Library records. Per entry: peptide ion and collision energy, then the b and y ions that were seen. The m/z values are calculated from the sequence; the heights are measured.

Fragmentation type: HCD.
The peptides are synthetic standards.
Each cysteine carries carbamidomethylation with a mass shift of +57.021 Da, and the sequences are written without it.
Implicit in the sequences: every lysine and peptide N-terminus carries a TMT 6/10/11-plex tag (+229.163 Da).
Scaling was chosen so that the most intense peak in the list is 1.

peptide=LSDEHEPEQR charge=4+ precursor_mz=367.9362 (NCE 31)
529.273 / 1.000 <y4>; 303.178 / 0.500 <y2>; 432.220 / 0.500 <y3>; 658.315 / 0.250 <y5>; 175.119 / 0.190 <y1>; 406.211 / 0.140 <b5++>; 398.191 / 0.110 <y6++>; 265.140 / 0.080 <y4++>; 462.712 / 0.080 <y7++>; 470.732 / 0.070 <b6++>
674.356 / 0.070 <b4>; 795.374 / 0.030 <y6>; 519.259 / 0.020 <b7++>; 520.226 / 0.020 <y8++>; 545.313 / 0.020 <b3>; 811.415 / 0.020 <b5>

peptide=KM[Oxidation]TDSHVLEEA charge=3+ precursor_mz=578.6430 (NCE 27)
587.818 / 1.000 <b6++>; 637.352 / 0.711 <b7++>; 693.894 / 0.342 <b8++>; 758.416 / 0.211 <b9++>; 475.773 / 0.171 <b4++>; 219.098 / 0.079 <y2>; 348.140 / 0.079 <y3>; 461.224 / 0.079 <y4>; 519.289 / 0.053 <b5++>; 560.293 / 0.013 <y5>
784.384 / 0.013 <y7>; 822.937 / 0.013 <b10++>

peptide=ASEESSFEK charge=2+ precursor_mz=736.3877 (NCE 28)
376.276 / 1.000 <y1>; 646.325 / 0.710 <b4>; 301.207 / 0.670 <b1>; 826.451 / 0.650 <y5>; 517.282 / 0.600 <b3>; 1096.500 / 0.530 <b8>; 955.493 / 0.390 <y6>; 1171.568 / 0.390 <y8>; 733.357 / 0.330 <b5>; 739.419 / 0.290 <y4>
505.318 / 0.280 <y2>; 652.387 / 0.280 <y3>; 388.239 / 0.250 <b2>; 1084.536 / 0.210 <y7>; 967.457 / 0.180 <b7>; 820.389 / 0.120 <b6>

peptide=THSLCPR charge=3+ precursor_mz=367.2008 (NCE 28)
432.202 / 1.000 <y3>; 632.318 / 0.630 <y5>; 545.286 / 0.620 <y4>; 234.642 / 0.610 <b2++>; 468.277 / 0.480 <b2>; 278.158 / 0.460 <b3++>; 272.172 / 0.400 <y2>; 331.218 / 0.280 <b1>; 555.309 / 0.170 <b3>; 175.119 / 0.150 <y1>
414.715 / 0.060 <b5++>; 668.393 / 0.060 <b4>; 385.192 / 0.050 <y6++>

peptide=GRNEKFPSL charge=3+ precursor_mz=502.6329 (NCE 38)
316.187 / 1.000 <y3>; 343.693 / 0.391 <b4++>; 219.134 / 0.283 <y2>; 222.150 / 0.261 <b2++>; 595.856 / 0.217 <b6++>; 686.378 / 0.196 <b4>; 463.255 / 0.174 <y4>; 522.322 / 0.174 <b5++>; 279.172 / 0.152 <b3++>; 687.898 / 0.109 <b8++>
132.102 / 0.087 <y1>; 557.336 / 0.065 <b3>; 820.513 / 0.065 <y5>; 1063.599 / 0.065 <y7>; 443.293 / 0.043 <b2>